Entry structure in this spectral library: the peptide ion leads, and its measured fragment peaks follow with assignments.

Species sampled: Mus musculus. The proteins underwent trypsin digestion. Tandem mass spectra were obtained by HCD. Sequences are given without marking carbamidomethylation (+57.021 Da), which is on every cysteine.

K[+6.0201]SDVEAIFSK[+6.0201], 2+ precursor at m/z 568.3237
(106.125) 62
(110.072) 173
(120.081) 315 <imm(F)>
(129.102) 999
(134.119) 48
(135.056) 37
(135.070) 67
(135.122) 727 <y1-H2O>
(136.075) 159
(136.106) 181 <y1-NH3>
(147.113) 39
(153.133) 266 <y1>
(157.097) 296
(157.133) 50
(159.065) 37
(173.092) 44
(186.124) 65
(189.087) 66
(199.180) 42
(201.124) 51
(204.135) 58
(211.153) 36
(215.103) 36
(217.082) 171
(222.155) 136 <b2>
(229.119) 54
(237.159) 45
(240.165) 290 <y2>
(244.130) 152
(267.109) 46
(300.155) 39 <VEA internal>
(302.135) 47 <SDV internal>
(305.955) 41
(314.171) 37 <EAI internal>
(315.166) 61
(332.463) 36
(354.870) 40
(355.162) 42
(379.795) 40
(387.233) 278 <y3>
(408.256) 45
(415.182) 53 <DVEA internal>
(449.734) 84
(470.235) 161
(500.317) 74 <y4>
(502.215) 140
(505.253) 37
(527.781) 43
(550.314) 36
(566.295) 53
(636.331) 59 <b6>
(682.387) 76 <y6-H2O>
(695.333) 42
(749.416) 57 <b7>
(799.457) 48 <y7>
(811.426) 60
(882.365) 45
(886.621) 42
(898.463) 239
(904.680) 41
(907.514) 38
(999.407) 41
(1001.522) 211 <y9>
(1033.778) 40
Probability correct: 99%

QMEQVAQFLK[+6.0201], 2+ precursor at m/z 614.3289
(101.071) 331 <a1>
(102.055) 262 <imm(E)>
(104.053) 73 <imm(M)>
(120.081) 414 <imm(F)>
(126.091) 89
(129.066) 159
(135.122) 285 <y1-H2O>
(136.076) 72
(136.106) 332 <y1-NH3>
(147.076) 36
(152.129) 34
(153.133) 564 <y1>
(166.097) 44
(167.082) 999
(184.108) 495
(195.076) 90
(200.103) 312 <AQ internal>
(214.101) 288
(215.085) 278
(232.111) 163 <a2>
(233.165) 173 <FL-CO internal>
(240.098) 274 <EQ-H2O internal>
(242.096) 168 <b2-H2O>
(243.080) 312 <b2-NH3>
(258.108) 248 <EQ internal>
(260.106) 82 <b2>
(261.091) 37 <ME internal>
(261.159) 44 <FL internal>
(266.217) 356 <y2>
(276.134) 39 <QF internal>
(294.145) 40
(299.171) 188 <QVA internal>
(315.207) 39
(335.154) 36
(339.166) 114
(344.126) 58
(347.171) 263 <AQF internal>
(371.139) 84 <b3-H2O>
(372.121) 184 <b3-NH3>
(389.149) 160 <b3>
(389.218) 40 <QFL internal>
(410.203) 157
(413.285) 372 <y3>
(446.239) 33 <VAQF internal>
(499.198) 146 <b4-H2O>
(500.180) 73 <b4-NH3>
(523.334) 40 <y4-H2O>
(524.318) 111 <y4-NH3>
(529.338) 99
(541.344) 156 <y4>
(557.273) 32
(570.272) 33
(598.268) 141 <b5-H2O>
(599.250) 74 <b5-NH3>
(605.324) 89 <precursor-H2O²⁺>
(612.381) 538 <y5>
(669.303) 160 <b6-H2O>
(711.449) 253 <y6>
(797.362) 265 <b7-H2O>
(821.496) 40
(822.479) 109 <y7-NH3>
(944.429) 153 <b8-H2O>
(950.531) 34 <y8-H2O>
(968.551) 147 <y8>
Probability correct: 99%

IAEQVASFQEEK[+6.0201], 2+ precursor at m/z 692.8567
(101.071) 246 <imm(Q)>
(102.055) 194 <imm(E)>
(110.071) 49
(120.081) 218 <imm(F)>
(129.066) 256
(129.102) 49
(135.123) 161 <y1-H2O>
(136.106) 87 <y1-NH3>
(147.076) 140
(153.133) 229 <y1>
(157.134) 709 <a2>
(171.113) 96 <VA internal>
(173.092) 164 <AE-CO internal>
(173.129) 41
(183.113) 132
(185.129) 999 <b2>
(197.129) 100
(200.139) 144 <QV-CO internal>
(201.087) 313 <AE internal>
(207.113) 49
(215.139) 162
(217.082) 45
(228.134) 42 <QV internal>
(240.098) 593 <EQ-H2O internal>
(241.082) 158
(246.155) 45
(258.108) 486 <EQ internal>
(264.165) 220 <y2-H2O>
(276.135) 209 <FQ internal>
(282.175) 272 <y2>
(288.134) 76
(311.172) 42
(312.156) 45
(314.171) 222 <b3>
(329.145) 374 <AEQ internal>
(331.197) 120
(339.166) 224
(363.166) 80 <SFQ internal>
(383.191) 42
(387.151) 93 <QEE internal>
(393.207) 276 <y3-H2O>
(405.176) 97 <FQE internal>
(411.218) 125 <y3>
(428.214) 144 <AEQV internal>
(434.203) 47 <ASFQ internal>
(442.230) 147 <b4>
(492.208) 82 <SFQE internal>
(521.265) 88 <y4-H2O>
(522.250) 174 <y4-NH3>
(534.217) 48 <FQEE internal>
(539.278) 159 <y4>
(563.244) 45
(686.346) 288 <y5>
(772.370) 84
(773.379) 549 <y6>
(826.403) 88 <y7-H2O>
(843.406) 97
(844.414) 999 <y7>
(943.483) 457 <y8>
(983.554) 84
(1054.510) 141 <y9-NH3>
(1071.540) 80 <y9>
(1200.577) 78 <y10>
(1271.619) 43 <y11>
Probability correct: 99%

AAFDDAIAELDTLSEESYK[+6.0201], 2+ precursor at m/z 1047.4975
(115.087) 100 <a2>
(120.081) 999 <imm(F)>
(135.122) 109 <y1-H2O>
(136.076) 118 <imm(Y)>
(136.106) 44 <y1-NH3>
(141.066) 160
(143.082) 203 <b2>
(153.133) 206 <y1>
(157.134) 75 <AI-CO internal>
(185.128) 110 <AI internal>
(187.071) 103 <DA internal>
(191.118) 128
(201.087) 115 <AE internal>
(211.144) 43
(217.082) 177 <DT internal>
(229.118) 43 <LD internal>
(231.061) 46 <DD internal>
(241.081) 45
(245.128) 104
(256.165) 45 <AIA internal>
(258.108) 219
(263.102) 190 <FD internal>
(302.098) 343 <DDA internal>
(312.154) 83 <LDT-H2O internal>
(316.196) 155 <y2>
(328.114) 88 <SEE-H2O internal>
(329.145) 119
(330.166) 103 <LDT internal>
(334.140) 142 <AFD internal>
(346.123) 110 <SEE internal>
(355.124) 182
(373.135) 223
(378.129) 369 <FDD internal>
(403.228) 258 <y3>
(404.144) 76
(405.176) 98 <b4>
(415.182) 82 <DDAI internal>
(423.187) 46
(426.161) 44
(431.154) 89
(431.189) 69
(441.197) 81
(444.173) 219
(449.167) 270 <AFDD internal>
(474.197) 110
(475.180) 150
(476.214) 46
(502.193) 241 <b5-H2O>
(520.202) 213 <b5>
(532.270) 283 <y4>
(546.218) 82
(573.227) 108 <b6-H2O>
(588.265) 105
(591.238) 250 <b6>
(661.312) 147 <y5>
(704.326) 46 <b7>
(748.344) 431 <y6>
(861.425) 131 <y7>
(962.479) 189 <y8>
(1077.506) 211 <y9>
(1190.583) 142 <y10>
(1319.620) 96 <y11>
(1390.663) 291 <y12>
(1503.745) 45 <y13>
Probability correct: 99%

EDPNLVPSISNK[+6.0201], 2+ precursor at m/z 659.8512
(102.055) 22 <a1>
(115.087) 24
(135.122) 120 <y1-H2O>
(136.106) 29 <y1-NH3>
(153.133) 57 <y1>
(167.082) 121 <PS-H2O internal>
(181.061) 38
(184.108) 84 <PN-CO internal>
(185.092) 80 <PS internal>
(195.077) 20
(199.072) 69
(200.140) 25 <NL-CO internal>
(201.124) 24 <SI internal>
(202.083) 21 <SN internal>
(212.103) 724 <PN internal>
(213.087) 22 <DP internal>
(217.082) 40 <a2>
(227.066) 41 <b2-H2O>
(228.134) 36 <NL internal>
(229.129) 24
(232.139) 34
(245.077) 52 <b2>
(250.150) 26 <y2-NH3>
(267.176) 86 <y2>
(280.166) 127 <PSI-H2O internal>
(297.192) 44
(298.176) 55 <PSI internal>
(307.176) 20
(319.171) 24
(324.119) 35 <b3-H2O>
(325.187) 477 <PNL internal>
(327.130) 27 <DPN internal>
(337.181) 29 <y3-NH3>
(353.205) 19
(354.208) 205 <y3>
(367.198) 40
(379.234) 176
(385.208) 51 <PSIS internal>
(393.141) 31
(396.260) 71
(410.167) 34
(424.255) 90 <PNLV internal>
(438.162) 148 <b4-H2O>
(440.214) 25 <DPNL internal>
(456.171) 27 <b4>
(464.213) 26
(467.292) 71 <y4>
(482.224) 24
(499.250) 37 <PSISN internal>
(500.233) 39
(517.262) 48
(523.252) 24
(537.816) 32 <y10²⁺>
(551.246) 93 <b5-H2O>
(554.324) 57 <y5>
(569.257) 53 <b5>
(633.366) 72 <y6-H2O>
(634.349) 63 <y6-NH3>
(650.373) 71
(651.377) 999 <y6>
(668.326) 21 <b6>
(750.445) 231 <y7>
(863.528) 84 <y8>
(977.572) 72 <y9>
Probability correct: 99%

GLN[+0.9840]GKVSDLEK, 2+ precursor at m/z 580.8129
(101.071) 25
(102.055) 125 <imm(E)>
(110.072) 80
(120.081) 40
(127.050) 22
(129.066) 25
(129.102) 978 <y1-H2O>
(130.086) 425 <y1-NH3>
(133.072) 45
(134.490) 21
(136.076) 233
(141.102) 43
(143.118) 999 <a2>
(147.113) 454 <y1>
(159.092) 51
(171.113) 92 <b2>
(183.149) 89
(186.124) 85 <GK internal>
(197.129) 79
(215.139) 224 <LE-CO internal>
(225.123) 21 <LE-H2O internal>
(229.118) 42 <LN[+0.9840] internal>
(240.134) 94
(243.134) 70 <LE internal>
(258.145) 182 <a3>
(260.197) 25
(267.182) 26
(276.156) 150 <y2>
(283.140) 177
(284.124) 21 <VSD-H2O internal>
(301.150) 64 <N[+0.9840]GK internal>
(302.135) 56 <VSD internal>
(316.149) 27 <SDL internal>
(382.209) 46
(389.239) 169 <y3>
(400.219) 98 <N[+0.9840]GKV internal>
(415.698) 42
(427.198) 44
(438.246) 157 <y8²⁺>
(445.193) 56 <SDLE internal>
(462.218) 55
(487.248) 81
(495.758) 229 <y9²⁺>
(504.267) 48 <y4>
(577.246) 70
(584.268) 23
(591.298) 258 <y5>
(602.277) 81
(690.369) 325 <y6>
(715.359) 57
(726.838) 26
(740.840) 38
(741.338) 52
(818.463) 26 <y7>
(830.390) 24
(844.403) 50
(848.397) 50
(872.452) 42
(875.484) 114 <y8>
(884.451) 27
(885.464) 43 <b9>
(919.433) 73
(972.499) 26 <y9-H2O>
(990.510) 218 <y9>
Probability correct: 99%